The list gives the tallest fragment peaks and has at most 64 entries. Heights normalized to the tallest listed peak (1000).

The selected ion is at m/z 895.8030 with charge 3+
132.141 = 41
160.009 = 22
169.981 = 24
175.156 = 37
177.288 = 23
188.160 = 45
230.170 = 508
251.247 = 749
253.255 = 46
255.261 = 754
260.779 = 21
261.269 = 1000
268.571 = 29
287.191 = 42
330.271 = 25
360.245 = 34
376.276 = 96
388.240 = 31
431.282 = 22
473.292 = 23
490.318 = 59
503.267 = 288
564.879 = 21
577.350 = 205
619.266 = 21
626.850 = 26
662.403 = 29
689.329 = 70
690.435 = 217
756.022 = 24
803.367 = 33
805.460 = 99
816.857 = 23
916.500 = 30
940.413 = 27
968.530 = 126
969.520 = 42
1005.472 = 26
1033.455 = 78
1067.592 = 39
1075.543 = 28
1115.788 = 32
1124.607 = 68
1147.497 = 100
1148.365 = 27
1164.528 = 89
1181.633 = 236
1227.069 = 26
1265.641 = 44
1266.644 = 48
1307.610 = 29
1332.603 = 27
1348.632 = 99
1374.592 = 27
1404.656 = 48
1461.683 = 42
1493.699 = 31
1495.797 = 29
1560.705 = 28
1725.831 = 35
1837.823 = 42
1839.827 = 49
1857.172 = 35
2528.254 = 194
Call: (tmt)-GTDGENTENK(tmt)GGVYDISNK(tmt) (99%)
Modifications: a TMT 6/10/11-plex tag on the N-terminus, a TMT 6/10/11-plex tag on K10 and a TMT 6/10/11-plex tag on K19 | Calculated monoisotopic mass: 2684.3862 Da | Share of listed intensity explained: 37% | Bond coverage: 16 of 18 | Protein: Creatine kinase (MGAL_10B074657, A0A8B6CKS3)
Ions assigned: y1 = 376.276 | y2 = 490.318 | y3 = 577.350 | y4 = 690.435 | y5 = 805.460 | y6 = 968.530 | y7 = 1067.592 | y8 = 1124.607 | y9 = 1181.633 | b1 = 287.191 | b2 = 388.240 | b3 = 503.267 | b5 = 689.329 | b6 = 803.367 | b8 = 1033.455 | b9 = 1147.497 | y2-17 = 473.292 | a2 = 360.245 | a8 = 1005.472 | whole tag = 230.170

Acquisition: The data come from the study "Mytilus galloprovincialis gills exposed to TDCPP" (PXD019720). Organism: Mytilus galloprovincialis. Sample details: run type: fraction series; material: gills; mixed conditions: control, solvent control (acetone) and TDCPP 10 µg/L at 7 and 28 days; extract: high pH reversed-phase peptide fraction; fraction: fraction 4. Enzymatic digestion was performed using trypsin. Instrument = LTQ Orbitrap Elite.